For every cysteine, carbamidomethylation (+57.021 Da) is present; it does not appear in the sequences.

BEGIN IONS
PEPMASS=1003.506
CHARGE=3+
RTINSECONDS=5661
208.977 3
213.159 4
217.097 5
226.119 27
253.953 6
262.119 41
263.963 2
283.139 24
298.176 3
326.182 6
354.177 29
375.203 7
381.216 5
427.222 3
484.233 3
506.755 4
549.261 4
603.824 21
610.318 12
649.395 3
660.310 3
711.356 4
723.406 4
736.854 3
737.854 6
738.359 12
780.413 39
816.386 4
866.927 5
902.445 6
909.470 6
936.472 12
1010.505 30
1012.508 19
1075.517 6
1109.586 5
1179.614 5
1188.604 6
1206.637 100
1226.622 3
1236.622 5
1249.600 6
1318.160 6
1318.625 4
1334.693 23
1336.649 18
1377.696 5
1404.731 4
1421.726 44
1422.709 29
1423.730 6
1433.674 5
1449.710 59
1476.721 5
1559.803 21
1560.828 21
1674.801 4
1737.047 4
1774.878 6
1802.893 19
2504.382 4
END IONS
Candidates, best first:
- FNIYNGARPSESLPQGAPVTEGITQYAK | 0.99
PTMs: none
Molecular formula: C134H206N36O43
Share of listed intensity explained: 77%
Bond coverage: 15 of 27
Protein match: ubiquitinyl hydrolase 1 (NEMVEDRAFT_v1g172156, A7SMM5)
Interpreted peaks: 226.119 -> int. PQ | 262.119 -> b2 | 283.139 -> int. PQG | 298.176 -> int. SLP | 354.177 -> int. PQGA | 375.203 -> b3 | 381.216 -> y3 | 427.222 -> int. ESLP | 603.824 -> y11^2 | 610.318 -> y5 | 660.310 -> b12-17^2 | 723.406 -> y6 | 780.413 -> y7 | 909.470 -> y8 | 936.472 -> b8 | 1010.505 -> y9 | 1109.586 -> y10 | 1206.637 -> y11 | 1249.600 -> b11 | 1318.625 -> b12-18 | 1334.693 -> y13 | 1336.649 -> b12 | 1421.726 -> a13 | 1422.709 -> b27-18^2 | 1449.710 -> b13 | 1559.803 -> y15 | 1674.801 -> b15 | 1774.878 -> a17 | 1802.893 -> b17

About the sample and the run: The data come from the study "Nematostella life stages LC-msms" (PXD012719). Sample: Nematostella vectensis. The protease here was trypsin. The measurements used Q Exactive as the mass spectrometer and HCD for fragmentation.